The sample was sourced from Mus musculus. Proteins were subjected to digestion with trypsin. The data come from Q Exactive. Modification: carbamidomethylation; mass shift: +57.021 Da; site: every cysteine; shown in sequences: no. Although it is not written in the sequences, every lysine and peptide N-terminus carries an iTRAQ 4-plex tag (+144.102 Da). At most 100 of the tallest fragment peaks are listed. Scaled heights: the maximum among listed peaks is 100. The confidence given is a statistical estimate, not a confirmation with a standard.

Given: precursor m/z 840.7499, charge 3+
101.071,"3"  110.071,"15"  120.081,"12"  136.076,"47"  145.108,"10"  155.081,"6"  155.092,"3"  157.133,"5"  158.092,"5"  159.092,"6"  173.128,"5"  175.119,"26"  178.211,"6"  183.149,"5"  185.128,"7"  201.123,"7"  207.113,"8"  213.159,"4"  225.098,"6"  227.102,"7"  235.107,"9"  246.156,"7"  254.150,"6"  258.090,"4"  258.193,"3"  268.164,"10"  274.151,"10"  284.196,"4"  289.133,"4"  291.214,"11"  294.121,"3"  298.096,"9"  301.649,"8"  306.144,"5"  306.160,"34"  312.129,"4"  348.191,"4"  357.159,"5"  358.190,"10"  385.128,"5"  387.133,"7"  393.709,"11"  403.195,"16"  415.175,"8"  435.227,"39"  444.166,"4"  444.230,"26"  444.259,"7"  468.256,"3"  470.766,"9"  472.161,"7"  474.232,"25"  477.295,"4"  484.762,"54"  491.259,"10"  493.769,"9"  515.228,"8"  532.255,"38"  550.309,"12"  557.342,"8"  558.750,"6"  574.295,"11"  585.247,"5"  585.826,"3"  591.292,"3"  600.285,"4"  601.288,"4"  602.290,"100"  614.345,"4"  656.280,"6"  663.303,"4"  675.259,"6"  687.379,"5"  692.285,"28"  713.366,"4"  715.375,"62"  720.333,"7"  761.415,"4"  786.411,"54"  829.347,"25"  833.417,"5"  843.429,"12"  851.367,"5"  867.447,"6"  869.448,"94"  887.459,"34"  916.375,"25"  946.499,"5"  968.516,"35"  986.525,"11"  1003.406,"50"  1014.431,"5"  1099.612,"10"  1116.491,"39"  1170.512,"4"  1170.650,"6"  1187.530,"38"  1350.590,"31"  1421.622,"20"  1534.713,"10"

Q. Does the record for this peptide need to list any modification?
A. The answer is no.

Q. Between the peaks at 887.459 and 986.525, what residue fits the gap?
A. The residue matching the gap of 99.066 is valine (V), residue mass 99.068.

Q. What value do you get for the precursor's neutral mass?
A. The m/z less the proton mass (1.00728), all multiplied by 3, is 2519.228 Da.

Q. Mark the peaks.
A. 175.119 is y1 | 306.160 is y2 | 532.255 is y4 | 692.285 is y5 | 829.347 is y6 | 415.175 is y6++ | 916.375 is y7 | 1003.406 is y8 | 1116.491 is y9 | 558.750 is y9++ | 1187.530 is y10 | 1350.590 is y11 | 1421.622 is y12 | 1534.713 is y13 | 274.151 is b1 | 403.195 is b2 | 474.232 is b3 | 602.290 is b4 | 715.375 is b5 | 786.411 is b6 | 887.459 is b7 | 986.525 is b8 | 1099.612 is b9 | 1170.650 is b10 | 158.092 is y1-NH3 | 289.133 is y2-NH3 | 515.228 is y4-NH3 | 675.259 is y5-NH3 | 1170.512 is y10-NH3 | 869.448 is b7-H2O | 968.516 is b8-H2O | 246.156 is a1 | 574.295 is a4 | 687.379 is a5 | 157.133 is int(LA-CO) | 173.128 is int(TV-CO) | 185.128 is int(LA) | 201.123 is int(TV) | 207.113 is int(AY-CO) | 213.159 is int(VL) | 225.098 is int(SH) | 227.102 is int(PE) | 235.107 is int(AY) | 258.090 is int(CP) | 284.196 is int(VLA) | 294.121 is int(SSH-H2O) | 298.096 is int(HC) | 306.144 is int(AYA) | 312.129 is int(SSH) | 348.191 is int(LAY) | 385.128 is int(SHC) | 387.133 is int(CPE) | 435.227 is int(YALS) | 472.161 is int(SSHC) | 101.071 is imm. Q | 110.071 is imm. H | 136.076 is imm. Y | 145.108 is whole tag

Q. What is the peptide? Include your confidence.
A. EEAQLATVLAYALSSHCPEMR, 99%

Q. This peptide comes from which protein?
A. Beta-1,4-glucuronyltransferase 1 (B4gat1, Q8BWP8), residues 130 to 150.

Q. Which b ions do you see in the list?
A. b1, b2, b3, b4, b5, b6, b7, b8, b9 and b10.